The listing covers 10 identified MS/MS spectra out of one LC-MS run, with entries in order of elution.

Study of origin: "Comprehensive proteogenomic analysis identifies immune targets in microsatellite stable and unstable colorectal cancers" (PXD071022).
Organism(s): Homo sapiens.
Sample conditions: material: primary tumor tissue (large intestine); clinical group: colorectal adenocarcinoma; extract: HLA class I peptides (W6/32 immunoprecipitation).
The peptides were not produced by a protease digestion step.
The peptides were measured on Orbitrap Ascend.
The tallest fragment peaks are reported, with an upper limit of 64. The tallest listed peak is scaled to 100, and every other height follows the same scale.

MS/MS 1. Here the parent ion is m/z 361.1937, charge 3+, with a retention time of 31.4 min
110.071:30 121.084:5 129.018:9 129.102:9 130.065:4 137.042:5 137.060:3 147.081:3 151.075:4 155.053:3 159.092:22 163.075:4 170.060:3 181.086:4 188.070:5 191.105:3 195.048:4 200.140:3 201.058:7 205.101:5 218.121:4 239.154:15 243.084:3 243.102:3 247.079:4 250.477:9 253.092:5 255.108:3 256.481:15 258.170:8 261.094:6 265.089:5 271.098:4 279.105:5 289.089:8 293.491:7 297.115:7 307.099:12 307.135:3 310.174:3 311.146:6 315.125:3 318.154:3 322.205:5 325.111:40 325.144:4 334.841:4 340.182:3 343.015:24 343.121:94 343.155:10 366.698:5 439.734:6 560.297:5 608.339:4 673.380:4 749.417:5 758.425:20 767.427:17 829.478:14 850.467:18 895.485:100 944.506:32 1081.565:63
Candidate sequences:
1. HDRIARQW 0.99
Error: +1.4 ppm
Species: Homo sapiens
Assignments:
m/z 1081.565: precursor
m/z 944.506: y7
m/z 110.071: imm. H
m/z 159.092: imm. W
m/z 829.478: y6
m/z 205.101: y1
m/z 253.092: b2
m/z 560.297: y4
m/z 366.698: b6-17^2+
m/z 749.417: b6
m/z 673.380: y5

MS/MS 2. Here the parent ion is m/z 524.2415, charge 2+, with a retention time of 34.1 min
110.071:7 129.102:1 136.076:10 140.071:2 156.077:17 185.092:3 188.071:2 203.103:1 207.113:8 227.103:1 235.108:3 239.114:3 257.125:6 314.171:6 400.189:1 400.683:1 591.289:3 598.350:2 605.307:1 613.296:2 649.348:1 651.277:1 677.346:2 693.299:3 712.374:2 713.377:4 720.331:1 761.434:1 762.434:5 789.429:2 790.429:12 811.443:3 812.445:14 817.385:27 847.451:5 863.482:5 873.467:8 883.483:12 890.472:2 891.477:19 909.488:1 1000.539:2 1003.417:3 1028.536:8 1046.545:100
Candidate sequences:
1. ETPENGSKW 0.90
Error: +1.5 ppm
Species: Homo sapiens
Assignments:
m/z 817.385: y7
m/z 591.289: y5
m/z 720.331: y6
m/z 400.683: y7-17^2+
m/z 203.103: a2
m/z 400.189: y7-18^2+
Probably co-isolated: YAVDRAITH, 2+, precursor 523.28. Ions: y1 156.077, b2 235.108, y2 257.125, b5 605.307, y6 712.374, b7 789.429, y7 811.443, b8 890.472

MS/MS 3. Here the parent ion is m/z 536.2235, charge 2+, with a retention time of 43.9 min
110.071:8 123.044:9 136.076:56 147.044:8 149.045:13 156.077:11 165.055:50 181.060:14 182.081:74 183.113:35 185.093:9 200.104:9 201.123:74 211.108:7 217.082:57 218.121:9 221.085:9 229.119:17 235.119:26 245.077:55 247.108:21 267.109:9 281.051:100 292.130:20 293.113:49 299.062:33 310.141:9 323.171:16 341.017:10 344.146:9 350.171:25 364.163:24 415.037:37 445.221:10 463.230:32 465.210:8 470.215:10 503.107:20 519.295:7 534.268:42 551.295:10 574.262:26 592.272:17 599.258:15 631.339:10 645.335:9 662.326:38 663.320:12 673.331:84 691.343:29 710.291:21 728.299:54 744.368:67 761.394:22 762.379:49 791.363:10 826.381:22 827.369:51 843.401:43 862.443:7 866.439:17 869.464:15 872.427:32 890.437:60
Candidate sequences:
1. DEVEEWQH 0.99
Error: +1.8 ppm
Species: Homo sapiens
Assignments:
m/z 217.082: a2
m/z 245.077: b2
m/z 728.299: y5
m/z 827.369: y6
m/z 710.291: y5-18
m/z 599.258: y4
m/z 156.077: y1
m/z 470.215: y3
m/z 267.109: y2-17
m/z 344.146: b3
m/z 110.071: imm. H

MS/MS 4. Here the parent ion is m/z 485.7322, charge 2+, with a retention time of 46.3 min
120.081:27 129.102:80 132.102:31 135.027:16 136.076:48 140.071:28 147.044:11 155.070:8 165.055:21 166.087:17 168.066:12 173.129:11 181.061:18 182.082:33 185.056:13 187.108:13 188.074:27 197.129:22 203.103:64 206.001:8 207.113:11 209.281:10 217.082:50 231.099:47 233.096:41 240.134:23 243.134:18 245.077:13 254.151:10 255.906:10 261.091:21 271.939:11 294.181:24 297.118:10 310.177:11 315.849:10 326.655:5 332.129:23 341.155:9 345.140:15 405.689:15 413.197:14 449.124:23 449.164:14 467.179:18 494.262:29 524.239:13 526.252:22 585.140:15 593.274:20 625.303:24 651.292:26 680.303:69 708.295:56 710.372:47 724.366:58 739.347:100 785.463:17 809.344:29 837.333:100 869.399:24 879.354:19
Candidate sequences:
1. MEAISEKY 0.98
Error: +2.2 ppm
Species: Homo sapiens
Assignments:
m/z 136.076: imm. Y
m/z 710.372: y6
m/z 233.096: a2
m/z 182.082: y1
m/z 332.129: b3
m/z 526.252: y4
m/z 261.091: b2
m/z 310.177: y2
Probably co-isolated: TENMAEKF, 2+, precursor 485.22. Ions: y1 166.087, b2 231.099, y2 294.181, b3 345.140, y4 494.262, y5 625.303, y6 739.347

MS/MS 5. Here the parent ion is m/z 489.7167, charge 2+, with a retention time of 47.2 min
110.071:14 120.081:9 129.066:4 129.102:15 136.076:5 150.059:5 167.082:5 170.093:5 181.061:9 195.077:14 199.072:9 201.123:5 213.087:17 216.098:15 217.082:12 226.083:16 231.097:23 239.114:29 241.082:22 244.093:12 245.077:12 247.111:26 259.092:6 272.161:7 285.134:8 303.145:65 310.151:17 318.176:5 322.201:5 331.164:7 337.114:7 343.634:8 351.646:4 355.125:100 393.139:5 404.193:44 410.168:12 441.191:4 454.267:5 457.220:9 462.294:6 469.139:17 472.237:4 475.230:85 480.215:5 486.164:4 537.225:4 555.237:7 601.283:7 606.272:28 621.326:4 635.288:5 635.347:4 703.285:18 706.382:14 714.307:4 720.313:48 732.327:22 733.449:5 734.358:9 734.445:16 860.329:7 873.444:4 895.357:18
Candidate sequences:
1. DEVKEMPM 0.90
Error: -1.0 ppm
Species: Homo sapiens
Assignments:
m/z 247.111: y2
m/z 732.327: b6
m/z 217.082: a2
m/z 245.077: b2
m/z 734.358: y6
m/z 601.283: b5
m/z 150.059: y1
m/z 635.288: y5
m/z 472.237: b4
m/z 714.307: b6-18
Probably co-isolated: EENMATHF, 2+, precursor 489.70. Ions: b2 259.092, y2 303.145, y3 404.193, y4 475.230, y5 606.272, y6 720.313

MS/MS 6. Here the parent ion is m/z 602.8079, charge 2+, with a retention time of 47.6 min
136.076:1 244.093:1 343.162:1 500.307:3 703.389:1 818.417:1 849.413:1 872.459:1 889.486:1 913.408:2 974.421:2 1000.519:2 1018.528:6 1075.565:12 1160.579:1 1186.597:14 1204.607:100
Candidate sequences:
1. ETRDTLRQW 0.90
Error: +1.3 ppm
Species: Homo sapiens
Assignments:
m/z 1204.607: precursor
m/z 1075.565: y8
m/z 1000.519: b8
m/z 703.389: y5
m/z 872.459: b7
m/z 818.417: y6

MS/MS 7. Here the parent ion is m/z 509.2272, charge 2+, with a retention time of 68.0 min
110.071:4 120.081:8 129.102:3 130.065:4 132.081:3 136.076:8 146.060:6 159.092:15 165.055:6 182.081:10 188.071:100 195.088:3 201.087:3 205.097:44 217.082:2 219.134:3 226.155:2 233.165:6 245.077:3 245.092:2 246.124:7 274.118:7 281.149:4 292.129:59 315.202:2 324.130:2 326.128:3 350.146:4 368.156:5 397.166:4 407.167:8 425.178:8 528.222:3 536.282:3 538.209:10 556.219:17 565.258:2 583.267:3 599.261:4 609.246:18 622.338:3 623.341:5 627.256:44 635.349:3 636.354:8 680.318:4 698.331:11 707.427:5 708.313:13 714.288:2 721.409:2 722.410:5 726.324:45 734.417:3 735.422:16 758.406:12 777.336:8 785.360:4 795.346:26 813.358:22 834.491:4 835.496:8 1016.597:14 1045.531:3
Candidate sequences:
1. ETHGMAVSW 0.99
Error: +1.3 ppm
Species: Homo sapiens
Assignments:
m/z 292.129: y2
m/z 726.324: b7
m/z 205.097: y1
m/z 627.256: b6
m/z 795.346: b8-18
m/z 813.358: b8
m/z 609.246: b6-18
m/z 556.219: b5
m/z 159.092: imm. W
m/z 708.313: b7-18
m/z 698.331: a7
m/z 538.209: b5-18
m/z 425.178: b4
m/z 407.167: b4-18
m/z 274.118: y2-18
m/z 368.156: b3
m/z 599.261: a6
m/z 110.071: imm. H
m/z 785.360: a8
m/z 350.146: b3-18
m/z 397.166: internal HGMA
m/z 528.222: a5
m/z 326.128: internal HGM
m/z 195.088: internal HG

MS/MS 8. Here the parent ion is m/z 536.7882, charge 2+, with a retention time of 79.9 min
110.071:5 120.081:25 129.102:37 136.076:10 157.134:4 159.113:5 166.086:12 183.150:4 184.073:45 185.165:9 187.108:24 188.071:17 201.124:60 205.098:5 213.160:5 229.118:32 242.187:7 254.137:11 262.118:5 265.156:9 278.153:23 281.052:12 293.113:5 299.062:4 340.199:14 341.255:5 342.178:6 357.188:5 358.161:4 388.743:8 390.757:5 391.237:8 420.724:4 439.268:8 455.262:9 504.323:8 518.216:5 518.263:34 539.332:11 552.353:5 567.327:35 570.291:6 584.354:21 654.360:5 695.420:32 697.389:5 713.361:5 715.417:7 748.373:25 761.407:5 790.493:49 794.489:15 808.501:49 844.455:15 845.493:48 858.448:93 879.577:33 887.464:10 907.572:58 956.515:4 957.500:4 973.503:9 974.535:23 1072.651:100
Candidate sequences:
1. VEEYLVHAL 0.90
Error: +1.7 ppm
Species: Homo sapiens
Assignments:
m/z 201.124: a2
m/z 229.118: b2
m/z 844.455: y7
m/z 340.199: y3
m/z 136.076: imm. Y
m/z 973.503: y8
m/z 439.268: y4
m/z 715.417: y6
m/z 110.071: imm. H
m/z 552.353: y5
m/z 358.161: b3
Probably co-isolated: VENNLILKM, 2+, precursor 537.31. Ions: y2 278.153, y3 391.237, y4 504.323, b5 570.291, y7 845.493, y8 974.535

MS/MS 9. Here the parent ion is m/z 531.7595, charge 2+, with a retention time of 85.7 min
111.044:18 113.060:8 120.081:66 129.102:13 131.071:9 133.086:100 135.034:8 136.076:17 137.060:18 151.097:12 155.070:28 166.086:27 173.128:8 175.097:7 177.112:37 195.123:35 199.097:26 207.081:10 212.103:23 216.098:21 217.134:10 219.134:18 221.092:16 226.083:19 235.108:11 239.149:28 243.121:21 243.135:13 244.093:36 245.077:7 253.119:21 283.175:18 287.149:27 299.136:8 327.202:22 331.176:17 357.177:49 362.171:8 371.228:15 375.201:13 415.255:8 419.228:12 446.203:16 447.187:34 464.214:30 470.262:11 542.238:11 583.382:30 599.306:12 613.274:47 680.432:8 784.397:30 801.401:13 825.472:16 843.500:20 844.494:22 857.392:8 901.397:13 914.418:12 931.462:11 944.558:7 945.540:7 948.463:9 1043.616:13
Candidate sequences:
1. NELLEPNSF 0.99
Error: +1.4 ppm
Species: Homo sapiens
Assignments:
m/z 120.081: imm. F
m/z 357.177: b3
m/z 244.093: b2
m/z 447.187: y4-17
m/z 464.214: y4
m/z 166.086: y1
m/z 216.098: a2
m/z 253.119: y2
m/z 226.083: b2-18
m/z 446.203: y4-18
m/z 599.306: b5
m/z 235.108: y2-18
m/z 470.262: b4
m/z 948.463: y8
m/z 299.136: internal PNS
Probably co-isolated: HEFQAPFGM, 2+, precursor 532.24. Ions: y2 207.081, b4 542.238, b5 613.274, b7 857.392, b8 914.418

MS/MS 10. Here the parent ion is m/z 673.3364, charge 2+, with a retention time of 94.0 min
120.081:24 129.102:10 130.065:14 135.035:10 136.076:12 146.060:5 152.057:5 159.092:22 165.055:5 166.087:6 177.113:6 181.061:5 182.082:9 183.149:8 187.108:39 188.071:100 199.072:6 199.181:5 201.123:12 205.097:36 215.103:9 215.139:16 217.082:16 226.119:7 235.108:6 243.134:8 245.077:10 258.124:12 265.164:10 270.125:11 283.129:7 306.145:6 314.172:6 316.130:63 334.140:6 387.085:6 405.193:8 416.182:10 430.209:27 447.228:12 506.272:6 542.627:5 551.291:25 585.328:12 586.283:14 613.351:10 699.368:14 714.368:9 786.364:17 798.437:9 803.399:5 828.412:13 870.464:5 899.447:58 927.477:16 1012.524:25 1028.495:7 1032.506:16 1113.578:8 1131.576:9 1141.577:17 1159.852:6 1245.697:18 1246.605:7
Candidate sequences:
1. DVVNKDDIIEW 0.99
Error: +1.6 ppm
Species: Homo sapiens
Assignments:
m/z 316.130: y2-18
m/z 899.447: b8
m/z 187.108: a2
m/z 205.097: y1
m/z 1012.524: b9
m/z 159.092: imm. W
m/z 1141.577: b10
m/z 786.364: b7
m/z 1032.506: y8
m/z 447.228: y3
m/z 215.103: b2
m/z 1131.576: y9
m/z 1113.578: a10
m/z 314.172: b3
m/z 334.140: y2